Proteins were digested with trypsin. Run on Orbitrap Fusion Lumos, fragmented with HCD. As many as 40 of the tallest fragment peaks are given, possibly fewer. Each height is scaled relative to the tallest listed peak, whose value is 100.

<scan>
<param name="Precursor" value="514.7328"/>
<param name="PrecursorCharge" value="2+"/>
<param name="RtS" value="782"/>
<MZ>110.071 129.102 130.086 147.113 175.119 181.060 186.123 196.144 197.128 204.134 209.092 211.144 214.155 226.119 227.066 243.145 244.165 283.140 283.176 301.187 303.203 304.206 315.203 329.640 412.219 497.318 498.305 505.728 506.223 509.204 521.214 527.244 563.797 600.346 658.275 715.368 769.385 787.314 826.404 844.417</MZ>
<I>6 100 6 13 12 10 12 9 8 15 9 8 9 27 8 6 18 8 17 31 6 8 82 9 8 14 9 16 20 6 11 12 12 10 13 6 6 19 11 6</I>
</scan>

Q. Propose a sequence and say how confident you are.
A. QIEHC[+57.0215]EGR
Conf.: 99%

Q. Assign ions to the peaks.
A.
110.071	imm. H
175.119	y1
214.155	a2
329.640	y5^2
505.728	p-H2O^2
506.223	p-NH3^2
521.214	y4
658.275	y5
787.314	y6

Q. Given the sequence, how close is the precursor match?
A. Theoretical m/z = 514.7325, thus error = +0.5 ppm.